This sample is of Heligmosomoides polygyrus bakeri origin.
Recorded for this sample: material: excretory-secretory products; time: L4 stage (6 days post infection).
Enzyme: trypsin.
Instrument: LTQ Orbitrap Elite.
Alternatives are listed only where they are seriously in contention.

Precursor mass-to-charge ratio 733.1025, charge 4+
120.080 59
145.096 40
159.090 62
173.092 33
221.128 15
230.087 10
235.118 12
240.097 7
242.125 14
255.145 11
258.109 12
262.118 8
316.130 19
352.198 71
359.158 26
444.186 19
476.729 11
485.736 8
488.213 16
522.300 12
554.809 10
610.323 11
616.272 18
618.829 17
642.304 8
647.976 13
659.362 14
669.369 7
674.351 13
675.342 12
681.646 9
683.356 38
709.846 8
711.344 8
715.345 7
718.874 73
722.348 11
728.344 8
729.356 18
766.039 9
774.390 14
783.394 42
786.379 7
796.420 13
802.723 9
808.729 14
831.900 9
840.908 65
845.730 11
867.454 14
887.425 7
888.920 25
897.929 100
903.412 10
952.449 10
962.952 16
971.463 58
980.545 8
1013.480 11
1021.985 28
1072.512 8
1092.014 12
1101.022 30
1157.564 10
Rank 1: TAWEQLGTTFNDEAQ(deam)QQLAHHGLPHV
Confidence: 0.80
Could also be: TAWEQLGTTFNDEAQQ(deam)QLAHHGLPHV [0.15]; TAWEQLGTTFNDEAQQQ(deam)LAHHGLPHV [0.05]
The peaks do not settle the modification site.
Source protein: GLOBIN domain-containing protein (HPBE_LOCUS8958, A0A183FNA3); Protein positions: 151-176; Observed mass: 2928.381 Da
Fragment ions (first sequence): 120.080: F immonium, 145.096: a(2)+, 159.090: W immonium, 173.092: b(2)+, 235.118: internal PH, 240.097: internal EQ-H2O, 255.145: y(2)+, 258.109: internal EQ, 262.118: internal FN, 316.130: internal WE, 352.198: y(3)+, 444.186: internal WEQ, 488.213: b(4)+, 522.300: y(5)+, 554.809: y(10)++, 610.323: y(11)-NH3++, 616.272: b(5)+, 618.829: y(11)++, 647.976: y(17)+++, 659.362: y(6)+, 683.356: y(12)++, 711.344: b(6)-H2O+, 715.345: y(19)+++, 718.874: y(13)++, 729.356: b(6)+, 774.390: y(14)-H2O++, 783.394: y(14)++, 786.379: b(7)+, 796.420: y(7)+, 831.900: y(15)-H2O++, 840.908: y(15)++, 867.454: y(8)+, 887.425: b(8)+, 888.920: y(16)-H2O++, 897.929: y(16)++, 962.952: y(17)-NH3++, 971.463: y(17)++, 980.545: y(9)+, 1013.480: y(18)-NH3++, 1021.985: y(18)++, 1072.512: y(19)++, 1092.014: y(20)-H2O++, 1101.022: y(20)++, 1157.564: y(21)++